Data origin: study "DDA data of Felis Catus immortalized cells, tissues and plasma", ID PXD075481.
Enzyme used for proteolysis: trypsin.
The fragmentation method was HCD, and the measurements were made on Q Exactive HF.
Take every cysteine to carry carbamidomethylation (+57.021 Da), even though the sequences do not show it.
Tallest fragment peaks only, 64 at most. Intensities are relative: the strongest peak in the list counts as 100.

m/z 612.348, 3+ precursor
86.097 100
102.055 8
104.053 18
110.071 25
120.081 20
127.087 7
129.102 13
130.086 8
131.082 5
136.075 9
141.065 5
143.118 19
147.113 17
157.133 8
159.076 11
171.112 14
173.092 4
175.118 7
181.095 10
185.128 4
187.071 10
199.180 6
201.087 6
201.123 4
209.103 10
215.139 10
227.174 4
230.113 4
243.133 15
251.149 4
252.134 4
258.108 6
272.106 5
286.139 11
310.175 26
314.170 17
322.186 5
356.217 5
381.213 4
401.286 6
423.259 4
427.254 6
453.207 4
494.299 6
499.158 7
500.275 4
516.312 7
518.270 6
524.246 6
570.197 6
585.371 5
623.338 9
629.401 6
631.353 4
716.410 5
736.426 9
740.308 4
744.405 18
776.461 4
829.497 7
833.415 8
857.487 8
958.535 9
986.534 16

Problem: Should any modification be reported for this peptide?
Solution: None.

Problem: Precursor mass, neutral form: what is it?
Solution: Evaluating 3 × (m/z − 1.00728) gives 1834.022 Da.

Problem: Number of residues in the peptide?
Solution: Residues: 15.

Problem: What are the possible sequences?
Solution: ITRLEMLEIIEAIYK (confidence 99%)

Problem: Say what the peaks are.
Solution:
  147.113 y1+
  310.175 y2+
  423.259 y3+
  494.299 y4+
  623.338 y5+
  736.426 y6+
  215.139 b2+
  744.405 b6+
  857.487 b7+
  986.534 b8+
  129.102 y1-H2O+
  130.086 y1-NH3+
  716.410 a6+
  829.497 a7+
  958.535 a8+
  157.133 int AI-CO
  173.092 int EA-CO
  185.128 int AI
  199.180 int II-CO
  201.087 int EA
  227.174 int II
  243.133 int LE
  314.170 int IEA
  356.217 int LEI
  427.254 int IIEA
  86.097 Imm-L/I
  102.055 Imm-E
  104.053 Imm-M
  136.075 Imm-Y
Likely also present: KNDEVSSLDAFLDLIR (3+), giving y1+ 175.118, y3+ 401.286, y4+ 516.312, y5+ 629.401, y6+ 776.461